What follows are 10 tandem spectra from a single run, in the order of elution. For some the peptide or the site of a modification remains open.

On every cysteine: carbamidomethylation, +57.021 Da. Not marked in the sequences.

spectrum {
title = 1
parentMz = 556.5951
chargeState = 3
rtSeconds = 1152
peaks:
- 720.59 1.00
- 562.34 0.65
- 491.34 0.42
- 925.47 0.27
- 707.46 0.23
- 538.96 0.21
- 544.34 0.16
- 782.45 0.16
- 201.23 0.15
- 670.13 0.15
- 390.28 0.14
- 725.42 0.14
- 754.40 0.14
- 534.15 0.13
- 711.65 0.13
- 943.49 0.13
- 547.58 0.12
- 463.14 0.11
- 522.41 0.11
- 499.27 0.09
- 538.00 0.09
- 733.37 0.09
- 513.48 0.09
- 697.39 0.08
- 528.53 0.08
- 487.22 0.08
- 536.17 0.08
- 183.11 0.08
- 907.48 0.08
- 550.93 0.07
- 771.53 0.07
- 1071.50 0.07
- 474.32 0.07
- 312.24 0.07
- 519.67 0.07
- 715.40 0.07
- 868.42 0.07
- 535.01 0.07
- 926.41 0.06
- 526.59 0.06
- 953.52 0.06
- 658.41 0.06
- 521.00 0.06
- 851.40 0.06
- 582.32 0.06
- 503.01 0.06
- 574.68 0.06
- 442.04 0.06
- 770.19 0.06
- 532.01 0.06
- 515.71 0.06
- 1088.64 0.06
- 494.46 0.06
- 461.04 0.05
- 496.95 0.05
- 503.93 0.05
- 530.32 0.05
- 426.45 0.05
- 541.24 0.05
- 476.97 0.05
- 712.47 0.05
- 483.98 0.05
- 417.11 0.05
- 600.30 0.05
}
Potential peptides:
  EVTNRN[Deamidated]GNGYATNTR | 0.80
  EVTNRNGN[Deamidated]GYATNTR | 0.15
The fragments leave the site open.
Fragment matches (best match): a_2 (201.23), b_3-H2O (312.24), y_3 (390.28), y_4-NH3 (474.32), y_4 (491.34), y_5-H2O (544.34), y_5 (562.34), b_5-H2O (582.32), b_5 (600.30), y_12++ (670.13), y_6-H2O (707.46), b_6 (715.40), y_13++ (720.59), y_6 (725.42), b_7-H2O (754.40), y_7 (782.45), b_8-H2O (868.42), b_9-H2O (925.47), b_9 (943.49), y_9 (953.52)

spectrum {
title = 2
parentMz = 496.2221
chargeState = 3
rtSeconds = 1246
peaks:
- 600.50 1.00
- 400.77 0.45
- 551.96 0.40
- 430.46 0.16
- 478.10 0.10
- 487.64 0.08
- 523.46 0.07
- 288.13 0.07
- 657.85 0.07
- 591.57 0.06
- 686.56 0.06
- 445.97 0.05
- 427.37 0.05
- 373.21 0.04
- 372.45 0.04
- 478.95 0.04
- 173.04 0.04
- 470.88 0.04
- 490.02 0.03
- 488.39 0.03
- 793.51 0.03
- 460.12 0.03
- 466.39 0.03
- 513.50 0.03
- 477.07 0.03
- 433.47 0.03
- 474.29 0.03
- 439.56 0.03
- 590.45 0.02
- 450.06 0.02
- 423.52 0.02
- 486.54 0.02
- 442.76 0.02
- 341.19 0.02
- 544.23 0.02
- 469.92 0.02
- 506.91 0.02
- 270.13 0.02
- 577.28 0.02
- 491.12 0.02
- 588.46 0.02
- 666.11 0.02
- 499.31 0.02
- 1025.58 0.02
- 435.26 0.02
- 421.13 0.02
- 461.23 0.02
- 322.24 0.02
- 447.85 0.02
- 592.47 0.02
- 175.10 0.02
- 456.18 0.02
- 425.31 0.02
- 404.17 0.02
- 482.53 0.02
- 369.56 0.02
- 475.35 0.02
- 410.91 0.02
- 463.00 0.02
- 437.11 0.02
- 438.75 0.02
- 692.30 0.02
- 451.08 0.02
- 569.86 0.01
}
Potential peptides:
  N[Deamidated]GDPGADDRAAAAER | 0.95
Fragment matches: b_2 (173.04), b_3-H2O (270.13), b_3 (288.13), y_12+++ (400.77), y_8++ (430.46), y_10++ (523.46), y_11++ (551.96), y_12++ (600.50), y_13++ (657.85), y_14++ (686.56)

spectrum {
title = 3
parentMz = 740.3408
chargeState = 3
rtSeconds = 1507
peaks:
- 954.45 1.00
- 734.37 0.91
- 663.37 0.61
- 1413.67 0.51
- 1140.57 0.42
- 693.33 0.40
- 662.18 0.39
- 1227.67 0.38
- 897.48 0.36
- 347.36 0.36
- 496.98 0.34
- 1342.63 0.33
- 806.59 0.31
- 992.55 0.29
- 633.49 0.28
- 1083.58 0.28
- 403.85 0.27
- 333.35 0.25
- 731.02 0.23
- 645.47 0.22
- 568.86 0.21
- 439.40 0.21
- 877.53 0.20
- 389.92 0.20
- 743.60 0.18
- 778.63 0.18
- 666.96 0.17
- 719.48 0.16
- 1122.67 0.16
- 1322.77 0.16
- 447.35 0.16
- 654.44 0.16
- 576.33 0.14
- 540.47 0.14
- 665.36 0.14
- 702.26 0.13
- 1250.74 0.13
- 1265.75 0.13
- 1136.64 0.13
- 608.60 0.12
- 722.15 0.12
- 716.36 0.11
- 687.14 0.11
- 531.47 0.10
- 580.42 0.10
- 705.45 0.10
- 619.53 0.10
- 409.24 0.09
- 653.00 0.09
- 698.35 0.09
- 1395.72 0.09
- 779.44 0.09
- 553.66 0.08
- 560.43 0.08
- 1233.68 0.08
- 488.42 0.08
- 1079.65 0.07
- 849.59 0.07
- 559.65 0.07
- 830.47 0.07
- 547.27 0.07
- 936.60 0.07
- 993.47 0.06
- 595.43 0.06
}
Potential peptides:
  HRN[Deamidated]GNIIADSGEGYASESNAR | 0.85
  HRNGN[Deamidated]IIADSGEGYASESNAR | 0.10
The fragments leave the site open.
Fragment matches (best match): b_6++ (347.36), b_7++ (403.85), b_3 (409.24), b_8++ (439.40), y_4 (447.35), b_9++ (496.98), b_10-H2O++ (531.47), b_10++ (540.47), b_11++ (568.86), y_5 (576.33), b_5 (580.42), b_12++ (633.49), b_13-H2O++ or b_19-H2O+++ (653.00), b_13++ (662.18), y_6 (663.37), a_6 (665.36), b_6 (693.33), y_14-H2O++ (698.35), y_7-H2O (716.36), y_7 (734.37), b_14++ (743.60), b_7 (806.59), a_8 (849.59), b_8 or y_17++ (877.53), y_8 (897.48), y_9-H2O (936.60), y_9 (954.45), b_9 (992.55), b_9 M+1 (993.47), b_10 (1079.65), y_10 (1083.58), b_11 (1136.64), y_11 (1140.57), y_12 (1227.67), b_12 (1265.75), b_13 (1322.77), y_13 (1342.63), y_14 (1413.67)

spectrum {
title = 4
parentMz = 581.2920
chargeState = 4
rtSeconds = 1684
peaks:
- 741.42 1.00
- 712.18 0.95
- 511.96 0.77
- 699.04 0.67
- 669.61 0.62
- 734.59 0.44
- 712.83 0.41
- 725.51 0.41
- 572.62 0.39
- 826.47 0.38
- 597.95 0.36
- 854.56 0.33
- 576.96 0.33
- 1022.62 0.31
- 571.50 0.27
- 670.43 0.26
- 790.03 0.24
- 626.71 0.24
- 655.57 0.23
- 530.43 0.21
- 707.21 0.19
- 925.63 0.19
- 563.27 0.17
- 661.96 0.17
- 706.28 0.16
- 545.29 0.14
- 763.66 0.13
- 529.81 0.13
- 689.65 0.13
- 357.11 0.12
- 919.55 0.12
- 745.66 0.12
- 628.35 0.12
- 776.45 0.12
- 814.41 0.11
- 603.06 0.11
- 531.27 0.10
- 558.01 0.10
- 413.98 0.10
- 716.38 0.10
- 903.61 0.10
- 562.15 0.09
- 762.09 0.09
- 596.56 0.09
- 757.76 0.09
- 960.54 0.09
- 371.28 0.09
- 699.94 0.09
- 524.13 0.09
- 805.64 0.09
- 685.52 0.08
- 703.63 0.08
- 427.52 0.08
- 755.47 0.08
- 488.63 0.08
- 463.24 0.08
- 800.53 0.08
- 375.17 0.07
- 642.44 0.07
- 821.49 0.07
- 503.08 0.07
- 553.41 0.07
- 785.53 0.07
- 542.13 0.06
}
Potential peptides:
  LREGDVALASDGDPVTGHGELGR isolated at M+1 | 0.99
Fragment matches: a_3 or b_7++ (371.28), y_8++ (413.98), y_10++ (511.96), b_5-H2O (553.41), b_5 (571.50), prec-H2O++++ (576.96), y_12++ (597.95), a_6 (642.44), y_13++ (655.57), y_14++ or b_14++ (699.04), y_7 (725.51), y_15++ (734.59), b_7 (741.42), b_16-H2O++ (790.03), y_8 (826.47), b_8 (854.56), b_9 or y_9 (925.63), y_10 (1022.62)

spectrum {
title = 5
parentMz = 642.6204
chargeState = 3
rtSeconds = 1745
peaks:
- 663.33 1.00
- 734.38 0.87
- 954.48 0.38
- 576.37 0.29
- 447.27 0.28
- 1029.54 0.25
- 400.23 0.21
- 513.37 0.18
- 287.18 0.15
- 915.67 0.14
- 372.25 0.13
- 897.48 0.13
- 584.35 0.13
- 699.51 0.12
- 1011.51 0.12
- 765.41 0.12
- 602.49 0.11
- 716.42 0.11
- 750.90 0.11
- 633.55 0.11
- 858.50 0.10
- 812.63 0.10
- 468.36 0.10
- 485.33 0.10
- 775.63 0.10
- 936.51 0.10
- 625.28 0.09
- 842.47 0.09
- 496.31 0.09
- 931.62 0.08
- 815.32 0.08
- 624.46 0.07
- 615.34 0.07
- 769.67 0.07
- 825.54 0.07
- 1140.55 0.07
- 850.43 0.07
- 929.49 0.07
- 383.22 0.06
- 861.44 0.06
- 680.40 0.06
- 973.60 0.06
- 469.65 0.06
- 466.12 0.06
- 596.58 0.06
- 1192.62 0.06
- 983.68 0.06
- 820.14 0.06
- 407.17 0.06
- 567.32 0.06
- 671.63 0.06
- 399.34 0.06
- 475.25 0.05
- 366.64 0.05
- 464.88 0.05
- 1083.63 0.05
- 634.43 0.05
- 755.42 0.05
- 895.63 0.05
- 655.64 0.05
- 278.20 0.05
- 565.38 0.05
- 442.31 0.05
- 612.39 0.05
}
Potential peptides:
  N[Deamidated]GNIIADSGEGYASESNAR | 0.50
  NGN[Deamidated]IIADSGEGYASESNAR | 0.40
The fragments leave the site open.
Fragment matches (best match): b_3 (287.18), a_4 (372.25), b_4-NH3 (383.22), b_4 (400.23), y_4 (447.27), a_5 (485.33), b_5-NH3 (496.31), b_5 (513.37), b_6-NH3 (567.32), y_5 (576.37), b_6 (584.35), y_6 (663.33), b_7 (699.51), y_7-H2O (716.42), y_7 (734.38), y_8 (897.48), y_9-H2O (936.51), y_9 (954.48), b_11-H2O (1011.51), b_11 (1029.54), y_10 (1083.63), y_11 (1140.55), b_12 (1192.62)

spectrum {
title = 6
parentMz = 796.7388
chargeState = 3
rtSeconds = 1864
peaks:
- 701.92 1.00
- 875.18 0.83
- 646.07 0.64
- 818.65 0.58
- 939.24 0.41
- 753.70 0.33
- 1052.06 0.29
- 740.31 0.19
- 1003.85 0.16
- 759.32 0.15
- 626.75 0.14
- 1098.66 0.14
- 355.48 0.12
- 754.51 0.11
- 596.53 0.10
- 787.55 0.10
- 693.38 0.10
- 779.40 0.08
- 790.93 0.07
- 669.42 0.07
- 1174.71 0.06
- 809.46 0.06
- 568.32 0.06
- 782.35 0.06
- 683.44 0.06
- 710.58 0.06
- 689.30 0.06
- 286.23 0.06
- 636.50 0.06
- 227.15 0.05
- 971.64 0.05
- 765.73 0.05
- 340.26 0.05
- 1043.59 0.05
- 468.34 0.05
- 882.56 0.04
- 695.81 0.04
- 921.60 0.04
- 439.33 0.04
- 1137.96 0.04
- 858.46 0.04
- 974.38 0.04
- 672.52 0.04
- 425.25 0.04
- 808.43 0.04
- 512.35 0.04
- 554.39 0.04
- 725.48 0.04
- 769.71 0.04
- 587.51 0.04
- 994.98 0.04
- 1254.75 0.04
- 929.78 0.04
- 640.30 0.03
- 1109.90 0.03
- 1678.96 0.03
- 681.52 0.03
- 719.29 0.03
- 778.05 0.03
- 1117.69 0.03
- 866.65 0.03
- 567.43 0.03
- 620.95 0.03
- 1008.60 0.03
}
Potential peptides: no peptide assigned

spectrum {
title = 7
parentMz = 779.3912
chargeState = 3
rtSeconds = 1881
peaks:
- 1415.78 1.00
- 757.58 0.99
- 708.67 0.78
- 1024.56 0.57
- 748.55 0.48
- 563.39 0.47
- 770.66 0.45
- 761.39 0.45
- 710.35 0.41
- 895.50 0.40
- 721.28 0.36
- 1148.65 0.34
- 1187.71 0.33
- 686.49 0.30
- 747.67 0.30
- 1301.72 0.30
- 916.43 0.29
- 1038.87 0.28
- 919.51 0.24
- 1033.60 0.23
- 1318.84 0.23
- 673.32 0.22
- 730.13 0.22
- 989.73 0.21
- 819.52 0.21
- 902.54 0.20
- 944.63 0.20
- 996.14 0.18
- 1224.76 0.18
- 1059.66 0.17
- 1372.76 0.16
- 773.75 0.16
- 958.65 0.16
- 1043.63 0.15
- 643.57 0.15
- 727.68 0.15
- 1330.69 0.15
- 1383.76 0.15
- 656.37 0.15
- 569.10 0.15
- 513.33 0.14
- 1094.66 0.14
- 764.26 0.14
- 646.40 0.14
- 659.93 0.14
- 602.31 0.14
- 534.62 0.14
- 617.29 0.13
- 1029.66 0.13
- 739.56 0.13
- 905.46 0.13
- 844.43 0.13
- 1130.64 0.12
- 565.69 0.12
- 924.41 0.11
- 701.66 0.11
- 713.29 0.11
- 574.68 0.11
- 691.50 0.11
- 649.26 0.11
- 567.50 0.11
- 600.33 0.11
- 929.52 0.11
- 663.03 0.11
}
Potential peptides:
  KQTFDAGATPGLDDFERPELK isolated at M+1 | 0.99
Fragment matches: y_11++ (659.93), b_6 (691.50), y_12++ (708.67), b_7 (748.55), b_8 (819.52), b_9-H2O (902.54), y_18++ (989.73), b_19-H2O++ (1029.66), y_8 (1033.60), b_19++ (1038.87), y_9-H2O (1130.64), y_9 (1148.65), b_12 (1187.71), y_11-NH3 (1301.72), y_11 (1318.84), y_12 (1415.78)

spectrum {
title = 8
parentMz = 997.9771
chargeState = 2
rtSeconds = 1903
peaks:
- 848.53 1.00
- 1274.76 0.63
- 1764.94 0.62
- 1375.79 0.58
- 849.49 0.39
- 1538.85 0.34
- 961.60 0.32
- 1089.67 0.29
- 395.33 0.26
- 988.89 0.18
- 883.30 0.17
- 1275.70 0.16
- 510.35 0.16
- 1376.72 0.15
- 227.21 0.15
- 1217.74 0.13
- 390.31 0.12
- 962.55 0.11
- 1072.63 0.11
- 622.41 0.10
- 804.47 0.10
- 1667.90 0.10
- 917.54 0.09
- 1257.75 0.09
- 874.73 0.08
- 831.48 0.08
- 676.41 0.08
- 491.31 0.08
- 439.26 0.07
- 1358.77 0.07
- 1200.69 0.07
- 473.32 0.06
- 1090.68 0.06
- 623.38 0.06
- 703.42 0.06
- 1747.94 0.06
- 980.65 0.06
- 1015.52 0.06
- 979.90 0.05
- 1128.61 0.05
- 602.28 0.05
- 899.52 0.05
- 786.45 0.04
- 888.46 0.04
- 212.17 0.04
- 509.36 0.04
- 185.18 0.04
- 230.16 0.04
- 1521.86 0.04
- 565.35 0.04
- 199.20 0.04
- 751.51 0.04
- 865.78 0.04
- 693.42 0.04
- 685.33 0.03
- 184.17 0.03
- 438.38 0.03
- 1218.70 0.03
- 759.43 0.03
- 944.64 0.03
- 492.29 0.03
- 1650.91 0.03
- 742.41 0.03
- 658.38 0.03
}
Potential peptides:
  QTPEYTGQQLPELNGYR isolated at M+1 | 0.90
Fragment matches: b_2-H2O (212.17), b_2 (230.16), y_3 (395.33), b_4-H2O (438.38), b_4-NH3 (439.26), y_4-H2O (491.31), y_4 (509.36), b_5-NH3 (602.28), y_5 (622.41), b_6-NH3 (703.42), y_6 (751.51), b_7-H2O (759.43), y_7-NH3 (831.48), y_7 (848.53), y_7 M+1 (849.49), y_15++ (883.30), b_8-NH3 (888.46), y_8-NH3 (944.64), y_8 (961.60), y_8 M+1 (962.55), prec-H2O++ (988.89), b_9-H2O (1015.52), y_9-NH3 (1072.63), y_9 (1089.67), y_9 M+1 (1090.68), b_10-H2O (1128.61), y_10-NH3 (1200.69), y_10 (1217.74), y_10 M+1 (1218.70), y_11-NH3 (1257.75), y_11 (1274.76), y_11 M+1 (1275.70), y_12-NH3 (1358.77), y_12 (1375.79), y_12 M+1 (1376.72), y_13-NH3 (1521.86), y_13 (1538.85), y_14-NH3 (1650.91), y_14 (1667.90), y_15-NH3 (1747.94), y_15 (1764.94)

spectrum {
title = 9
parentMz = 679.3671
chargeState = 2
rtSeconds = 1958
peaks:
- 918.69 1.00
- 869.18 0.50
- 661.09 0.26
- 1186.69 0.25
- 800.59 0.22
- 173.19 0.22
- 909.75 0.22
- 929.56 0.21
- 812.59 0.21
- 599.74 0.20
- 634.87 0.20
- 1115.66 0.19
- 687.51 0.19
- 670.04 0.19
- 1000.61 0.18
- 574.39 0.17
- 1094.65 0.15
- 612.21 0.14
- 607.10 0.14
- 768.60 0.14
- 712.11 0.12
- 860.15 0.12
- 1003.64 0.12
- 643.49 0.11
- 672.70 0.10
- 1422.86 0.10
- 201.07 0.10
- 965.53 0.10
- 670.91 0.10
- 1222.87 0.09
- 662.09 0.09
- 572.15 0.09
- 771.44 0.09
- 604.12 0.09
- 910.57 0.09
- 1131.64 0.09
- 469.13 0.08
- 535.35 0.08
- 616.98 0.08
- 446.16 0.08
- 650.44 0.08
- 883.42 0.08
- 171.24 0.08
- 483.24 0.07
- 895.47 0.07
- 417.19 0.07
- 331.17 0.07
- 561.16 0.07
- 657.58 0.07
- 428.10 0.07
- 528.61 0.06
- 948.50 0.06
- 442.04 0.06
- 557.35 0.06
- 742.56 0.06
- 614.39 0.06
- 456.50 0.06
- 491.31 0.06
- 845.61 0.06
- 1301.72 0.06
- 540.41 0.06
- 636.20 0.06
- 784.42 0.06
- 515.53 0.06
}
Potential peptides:
  VAADAELLQDVGR isolated at M+1 | 0.90
Fragment matches: b_2 (171.24), y_3 (331.17), y_5 (574.39), prec-H2O++ (670.04), y_6 (687.51), y_7 (800.59), y_8 (929.56), y_9 (1000.61), y_10 (1115.66), y_11 (1186.69)

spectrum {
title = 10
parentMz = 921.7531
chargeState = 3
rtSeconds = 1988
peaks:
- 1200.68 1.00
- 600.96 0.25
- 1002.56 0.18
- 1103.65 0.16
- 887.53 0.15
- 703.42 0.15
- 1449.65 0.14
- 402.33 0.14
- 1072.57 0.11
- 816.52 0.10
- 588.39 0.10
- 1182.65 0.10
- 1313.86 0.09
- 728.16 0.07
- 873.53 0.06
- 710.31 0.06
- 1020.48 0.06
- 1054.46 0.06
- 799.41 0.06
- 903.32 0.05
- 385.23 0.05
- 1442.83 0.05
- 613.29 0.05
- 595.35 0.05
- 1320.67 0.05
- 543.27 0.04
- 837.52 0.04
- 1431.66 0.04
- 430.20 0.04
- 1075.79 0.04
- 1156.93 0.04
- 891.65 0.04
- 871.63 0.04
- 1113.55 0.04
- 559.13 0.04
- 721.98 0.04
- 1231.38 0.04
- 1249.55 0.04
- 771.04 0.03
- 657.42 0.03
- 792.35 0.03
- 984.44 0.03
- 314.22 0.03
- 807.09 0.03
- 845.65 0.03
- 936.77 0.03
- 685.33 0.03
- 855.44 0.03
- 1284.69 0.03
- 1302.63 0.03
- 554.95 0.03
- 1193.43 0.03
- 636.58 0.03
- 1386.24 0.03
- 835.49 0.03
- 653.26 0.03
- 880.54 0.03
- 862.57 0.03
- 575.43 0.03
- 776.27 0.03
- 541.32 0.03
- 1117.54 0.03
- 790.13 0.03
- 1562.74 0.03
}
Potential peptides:
  TGSGFYDYEN[Deamidated]GGAEIPTDAIDADVRK isolated at M+1 | 0.90
Fragment matches: y_3 (402.33), y_5 (588.39), b_6-H2O (595.35), y_11++ (600.96), b_6 (613.29), y_12++ (657.42), y_6-H2O (685.33), y_6 (703.42), b_7-H2O (710.31), y_13++ (721.98), y_7 (816.52), y_8 (887.53), y_9 (1002.56), b_9 (1020.48), y_20++ (1075.79), y_10 (1103.65), b_10-H2O (1117.54), y_11-H2O (1182.65), y_11 (1200.68), b_12 (1249.55), y_12 (1313.86), b_13 (1320.67), y_13 (1442.83), b_14 (1449.65), b_15 (1562.74)

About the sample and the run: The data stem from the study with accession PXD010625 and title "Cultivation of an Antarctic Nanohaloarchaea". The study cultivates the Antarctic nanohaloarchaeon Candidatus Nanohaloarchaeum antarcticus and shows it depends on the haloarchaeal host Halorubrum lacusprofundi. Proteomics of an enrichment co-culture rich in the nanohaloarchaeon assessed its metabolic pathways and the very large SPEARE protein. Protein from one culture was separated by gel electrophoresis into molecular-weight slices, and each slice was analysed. Experimental condition: run type: fraction series; organism: Candidatus Nanohaloarchaeum antarcticus with Halorubrum lacusprofundi (enrichment co-culture); material: cells (whole cell protein extract); extract: SDS-PAGE gel slice, in-gel trypsin digest; fraction: gel slice 175-315 kDa. The protein sample was treated with trypsin for digestion. What were the spectra measured on? Orbitrap Fusion Lumos. MS2 resolution: low (0.5 m/z tolerance).